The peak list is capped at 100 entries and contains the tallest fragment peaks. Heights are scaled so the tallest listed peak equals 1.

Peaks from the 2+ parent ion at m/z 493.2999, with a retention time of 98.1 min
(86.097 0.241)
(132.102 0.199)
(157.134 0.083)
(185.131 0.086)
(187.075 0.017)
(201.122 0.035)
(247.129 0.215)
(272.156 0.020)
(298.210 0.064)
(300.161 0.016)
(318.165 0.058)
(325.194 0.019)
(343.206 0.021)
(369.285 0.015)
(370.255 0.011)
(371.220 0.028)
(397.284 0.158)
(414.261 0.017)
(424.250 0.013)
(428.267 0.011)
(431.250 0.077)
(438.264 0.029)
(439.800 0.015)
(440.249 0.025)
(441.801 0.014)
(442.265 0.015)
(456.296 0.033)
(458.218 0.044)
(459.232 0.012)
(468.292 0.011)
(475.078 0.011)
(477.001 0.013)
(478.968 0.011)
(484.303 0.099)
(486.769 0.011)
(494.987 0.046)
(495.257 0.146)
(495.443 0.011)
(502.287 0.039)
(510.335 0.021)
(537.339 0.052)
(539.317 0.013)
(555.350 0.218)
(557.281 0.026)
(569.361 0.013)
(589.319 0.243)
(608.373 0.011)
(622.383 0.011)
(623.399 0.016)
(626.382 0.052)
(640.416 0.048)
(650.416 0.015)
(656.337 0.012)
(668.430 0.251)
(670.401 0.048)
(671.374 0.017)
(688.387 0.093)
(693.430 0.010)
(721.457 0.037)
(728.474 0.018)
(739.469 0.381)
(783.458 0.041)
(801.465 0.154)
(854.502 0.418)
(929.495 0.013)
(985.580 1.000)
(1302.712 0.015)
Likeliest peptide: AILVSALADI
ID confidence: 0.70
Could also be: AIIVSALADI 0.30
Peak annotations under the best match:
Imm-L/I: 86.097
y1: 132.102
a2: 157.134
b2: 185.131
y2: 247.129
b3: 298.210
y3-H2O: 300.161
y3: 318.165
a4: 369.285
b4: 397.284
y4: 431.250
precursor-H2O++: 484.303
y5: 502.287
b6-H2O: 537.339
b6: 555.350
y6: 589.319
b7-H2O: 650.416
b7: 668.430
y7: 688.387
b8-H2O: 721.457
b8: 739.469
y8-H2O: 783.458
y8: 801.465
b9: 854.502

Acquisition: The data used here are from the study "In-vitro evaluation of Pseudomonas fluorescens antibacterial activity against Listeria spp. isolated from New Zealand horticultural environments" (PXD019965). Organism of origin: Pseudomonas fluorescens. Sample details: material: cells; medium: BHI broth; time: 24 h growth; extract: whole-cell lysate, tryptic digest. Protein cleavage by trypsin. Instrument for these spectra: TripleTOF 6600.